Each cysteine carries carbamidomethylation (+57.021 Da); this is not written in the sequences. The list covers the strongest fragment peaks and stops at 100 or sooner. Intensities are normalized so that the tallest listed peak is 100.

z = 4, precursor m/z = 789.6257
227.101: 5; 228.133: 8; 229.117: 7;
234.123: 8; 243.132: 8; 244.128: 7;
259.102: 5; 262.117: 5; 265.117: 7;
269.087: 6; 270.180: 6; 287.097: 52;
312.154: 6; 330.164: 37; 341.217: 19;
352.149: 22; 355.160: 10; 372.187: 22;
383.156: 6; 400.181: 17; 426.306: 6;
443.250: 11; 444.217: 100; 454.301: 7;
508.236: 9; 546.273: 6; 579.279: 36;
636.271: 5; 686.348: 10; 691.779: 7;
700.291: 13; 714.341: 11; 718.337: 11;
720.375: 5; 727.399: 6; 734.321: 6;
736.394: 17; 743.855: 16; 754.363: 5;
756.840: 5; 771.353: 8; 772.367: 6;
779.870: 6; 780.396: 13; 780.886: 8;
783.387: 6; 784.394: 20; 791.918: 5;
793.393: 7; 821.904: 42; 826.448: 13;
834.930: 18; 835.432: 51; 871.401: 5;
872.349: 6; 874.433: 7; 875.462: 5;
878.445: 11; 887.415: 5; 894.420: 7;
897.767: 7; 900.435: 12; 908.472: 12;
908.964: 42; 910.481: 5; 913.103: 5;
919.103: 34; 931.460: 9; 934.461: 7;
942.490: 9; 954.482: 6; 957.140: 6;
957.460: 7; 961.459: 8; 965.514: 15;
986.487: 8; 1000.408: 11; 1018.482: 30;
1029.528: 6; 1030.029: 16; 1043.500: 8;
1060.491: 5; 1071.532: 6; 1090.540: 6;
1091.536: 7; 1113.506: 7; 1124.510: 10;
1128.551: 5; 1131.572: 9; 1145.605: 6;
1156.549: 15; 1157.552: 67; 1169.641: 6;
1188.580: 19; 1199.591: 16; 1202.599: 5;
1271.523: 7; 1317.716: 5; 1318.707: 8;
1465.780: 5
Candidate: unknown
Observed mass: 3154.474 Da

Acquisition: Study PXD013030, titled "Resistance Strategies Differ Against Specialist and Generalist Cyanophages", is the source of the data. Experimental condition: organism: Synechococcus; treatment: cyanophage infection. The protease here was trypsin. Instrument: Q Exactive (fragmentation by HCD).